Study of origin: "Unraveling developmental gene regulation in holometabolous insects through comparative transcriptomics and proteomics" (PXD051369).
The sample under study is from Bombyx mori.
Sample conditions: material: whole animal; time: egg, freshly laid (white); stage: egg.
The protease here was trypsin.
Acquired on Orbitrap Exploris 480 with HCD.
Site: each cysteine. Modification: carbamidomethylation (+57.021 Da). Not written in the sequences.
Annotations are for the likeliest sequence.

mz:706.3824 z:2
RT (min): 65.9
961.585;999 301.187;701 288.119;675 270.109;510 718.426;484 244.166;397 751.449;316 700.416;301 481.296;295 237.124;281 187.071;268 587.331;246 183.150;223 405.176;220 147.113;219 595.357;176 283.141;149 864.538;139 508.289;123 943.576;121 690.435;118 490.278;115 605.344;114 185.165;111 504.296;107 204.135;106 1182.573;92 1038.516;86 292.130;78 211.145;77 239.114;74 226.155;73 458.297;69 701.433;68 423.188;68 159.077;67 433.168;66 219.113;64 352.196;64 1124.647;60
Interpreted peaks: y9 (961.59), b3 (288.12), b3-H2O (270.11), y2 (244.17), y7 (751.45), y9 2+ (481.30), b2 (187.07), internal-PI-CO (183.15), y1 (147.11), y5 (595.36), y8 (864.54), y9-H2O (943.58), internal-PIGVHT (605.34), internal-PIGVH (504.30), internal-PI (211.15), internal-HT (239.11), y2-H2O (226.16), y4 (458.30), a2 (159.08), b4-H2O (433.17), internal-HTL (352.20), y10 (1124.65)
Call: ADTYPIGVHTLPK - firm, 99%
PTMs: none | Chemical formula: C65H102N16O19 | Mass error: -0.3 ppm | Share of listed intensity explained: 60% | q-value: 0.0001 | Protein: Adenosylhomocysteinase (100101173, Q1HPU7)